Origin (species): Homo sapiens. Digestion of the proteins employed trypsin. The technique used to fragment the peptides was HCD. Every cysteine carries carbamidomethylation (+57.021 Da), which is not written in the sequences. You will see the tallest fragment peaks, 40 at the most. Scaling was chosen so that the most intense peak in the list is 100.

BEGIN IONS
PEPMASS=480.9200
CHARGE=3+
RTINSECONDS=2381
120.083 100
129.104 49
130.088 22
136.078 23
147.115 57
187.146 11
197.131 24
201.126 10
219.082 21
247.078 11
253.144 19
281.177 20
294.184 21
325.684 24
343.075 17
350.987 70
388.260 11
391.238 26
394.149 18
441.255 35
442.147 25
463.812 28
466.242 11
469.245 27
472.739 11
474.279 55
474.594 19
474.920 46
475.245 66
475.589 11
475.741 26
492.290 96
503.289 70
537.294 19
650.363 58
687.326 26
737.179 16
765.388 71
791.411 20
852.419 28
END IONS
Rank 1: KYVTPSDFDQLK
Assignment confidence: firm
PTMs: none
Share of listed intensity explained: 63%
Backbone bonds with an ion: 8 of 11
Protein: EF-hand domain-containing protein 1 (EFHC1, Q5JVL4)
Position in protein: 222-233
Organism: Homo sapiens
Observed mass: 1439.738 Da
Order not fixed by the main ion series: K1-V3, Q10-L11
Explained peaks:
147.115  y1+
388.260  y3+
503.289  y4+
650.363  y5+
325.684  y5++
765.388  y6+
852.419  y7+
391.238  b3+
492.290  b4+
791.411  b7+
129.104  y1-H2O+
130.088  y1-NH3+
474.279  b4-H2O+
474.920  prec-H2O+++
475.245  prec-NH3+++
201.126  internal VT
120.083  F immonium
136.078  Y immonium